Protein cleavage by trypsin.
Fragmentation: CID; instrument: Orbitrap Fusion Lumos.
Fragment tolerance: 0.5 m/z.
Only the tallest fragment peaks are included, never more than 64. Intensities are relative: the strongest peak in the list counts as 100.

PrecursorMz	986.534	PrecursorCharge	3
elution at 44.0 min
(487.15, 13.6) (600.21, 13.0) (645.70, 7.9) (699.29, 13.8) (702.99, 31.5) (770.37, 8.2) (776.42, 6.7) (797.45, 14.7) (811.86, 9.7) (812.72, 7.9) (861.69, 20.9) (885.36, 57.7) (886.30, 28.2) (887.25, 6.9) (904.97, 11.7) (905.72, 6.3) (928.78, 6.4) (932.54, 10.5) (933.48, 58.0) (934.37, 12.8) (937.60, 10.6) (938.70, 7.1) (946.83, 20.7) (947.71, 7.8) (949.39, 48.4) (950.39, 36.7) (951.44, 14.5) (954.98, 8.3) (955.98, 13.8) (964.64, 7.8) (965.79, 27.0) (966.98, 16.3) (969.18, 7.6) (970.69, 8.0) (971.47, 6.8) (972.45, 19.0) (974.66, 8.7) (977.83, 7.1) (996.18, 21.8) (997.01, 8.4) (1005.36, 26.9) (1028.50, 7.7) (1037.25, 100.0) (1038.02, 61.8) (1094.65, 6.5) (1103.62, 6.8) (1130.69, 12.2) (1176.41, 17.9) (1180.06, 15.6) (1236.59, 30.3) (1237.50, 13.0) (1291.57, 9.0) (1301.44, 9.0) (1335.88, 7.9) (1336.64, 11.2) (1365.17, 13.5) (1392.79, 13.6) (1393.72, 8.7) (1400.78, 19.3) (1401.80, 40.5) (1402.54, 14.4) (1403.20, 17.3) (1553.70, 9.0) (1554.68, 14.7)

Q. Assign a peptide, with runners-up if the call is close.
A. [TMT6plex]-GAEIVADTFRDFAVSTVPVSGPSHLR - 0.99

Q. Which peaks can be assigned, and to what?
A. 487.15 = b3, 600.21 = b4, 699.29 = b5, 702.99 = b11^2, 770.37 = b6, 776.42 = b12^2, 811.86 = b13^2, 861.69 = b14^2 or y24-H2O^3, 885.36 = b7, 886.30 = b7 isotope, 904.97 = b15^2, 949.39 = y9, 950.39 = y9 isotope, 955.98 = b16^2, 996.18 = b17-H2O^2, 1005.36 = b17^2, 1037.25 = y19^2, 1180.06 = y22^2, 1236.59 = y12, 1237.50 = y12 isotope, 1336.64 = y25^2, 1553.70 = y15

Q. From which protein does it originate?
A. Putative hydrolase DDAH2 (DDAH2, O95865), residues 148 to 173.